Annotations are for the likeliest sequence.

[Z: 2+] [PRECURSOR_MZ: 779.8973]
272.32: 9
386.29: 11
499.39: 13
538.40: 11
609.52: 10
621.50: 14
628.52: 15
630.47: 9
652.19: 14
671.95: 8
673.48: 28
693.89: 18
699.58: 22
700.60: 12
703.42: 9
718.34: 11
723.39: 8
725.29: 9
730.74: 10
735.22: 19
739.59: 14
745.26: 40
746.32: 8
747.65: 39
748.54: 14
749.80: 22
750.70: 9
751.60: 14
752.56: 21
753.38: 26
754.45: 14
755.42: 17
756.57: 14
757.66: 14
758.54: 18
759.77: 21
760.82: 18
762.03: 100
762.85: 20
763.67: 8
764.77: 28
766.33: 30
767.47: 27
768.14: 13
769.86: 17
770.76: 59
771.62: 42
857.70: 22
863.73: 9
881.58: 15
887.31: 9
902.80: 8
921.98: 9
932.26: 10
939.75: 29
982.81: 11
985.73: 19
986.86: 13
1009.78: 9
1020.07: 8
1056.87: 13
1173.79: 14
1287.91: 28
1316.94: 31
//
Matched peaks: 272.32 (y_2) | 386.29 (y_3) | 499.39 (y_4) | 628.52 (y_5) | 699.58 (y_6) | 700.60 (y_6 iso1) | 751.60 (y_15²⁺) | 857.70 (y_8) | 985.73 (y_9) | 986.86 (y_9 iso1) | 1056.87 (y_10) | 1173.79 (b_13) | 1287.91 (b_14)
Best candidate: GGLSSTAQSAAELNPR 0.99
Modified residues: none; Explained intensity: 17%; Bond coverage: 9 of 15; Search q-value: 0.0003

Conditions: Organism of origin: Selaginella moellendorffii. Conditions of this sample: run type: fraction series; material: green tissue; extract: native protein extract, size exclusion chromatography; fraction: SEC fraction 06. Digested with trypsin. Which instrument? Orbitrap Fusion Lumos. Fragment masses are of low resolution, good to about 0.5 m/z.